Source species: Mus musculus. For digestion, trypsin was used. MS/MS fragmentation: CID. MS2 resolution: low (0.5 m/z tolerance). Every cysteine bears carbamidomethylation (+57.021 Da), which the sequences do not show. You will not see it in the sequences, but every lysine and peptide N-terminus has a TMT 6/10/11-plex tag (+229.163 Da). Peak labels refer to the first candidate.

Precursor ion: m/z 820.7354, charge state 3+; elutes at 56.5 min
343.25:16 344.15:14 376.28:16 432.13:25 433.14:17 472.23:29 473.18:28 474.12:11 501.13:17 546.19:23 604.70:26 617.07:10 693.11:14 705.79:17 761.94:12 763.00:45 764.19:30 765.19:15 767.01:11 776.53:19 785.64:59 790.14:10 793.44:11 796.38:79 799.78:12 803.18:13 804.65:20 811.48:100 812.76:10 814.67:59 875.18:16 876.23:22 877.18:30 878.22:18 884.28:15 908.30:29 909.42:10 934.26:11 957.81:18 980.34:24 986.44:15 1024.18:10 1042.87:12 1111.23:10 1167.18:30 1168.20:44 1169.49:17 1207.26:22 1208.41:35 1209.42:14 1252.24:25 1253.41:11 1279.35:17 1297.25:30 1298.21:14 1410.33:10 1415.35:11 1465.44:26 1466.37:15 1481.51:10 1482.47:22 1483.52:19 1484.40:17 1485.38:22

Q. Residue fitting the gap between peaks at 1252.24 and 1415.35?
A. The gap is 163.11, which matches tyrosine (Y), residue mass 163.06.

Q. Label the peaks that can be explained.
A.
mz,ion
376.28,y1+
472.23,y2-NH3+
501.13,b3+
546.19,y3+
604.70,y8++
693.11,y4+
705.79,y10++
776.53,b11++
811.48,b12-H2O++
814.67,p-H2O+++
875.18,b13-H2O++
884.28,b13++
908.30,y6+
909.42,y6+ isotope
957.81,b14++
980.34,y14++
986.44,b15++
1042.87,b16++
1208.41,y8+
1209.42,y8+ isotope
1252.24,b9+
1253.41,b9+ isotope
1410.33,y10+
1415.35,b10+

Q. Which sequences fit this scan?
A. DGVPYCESDYHSQFGIK (0.99)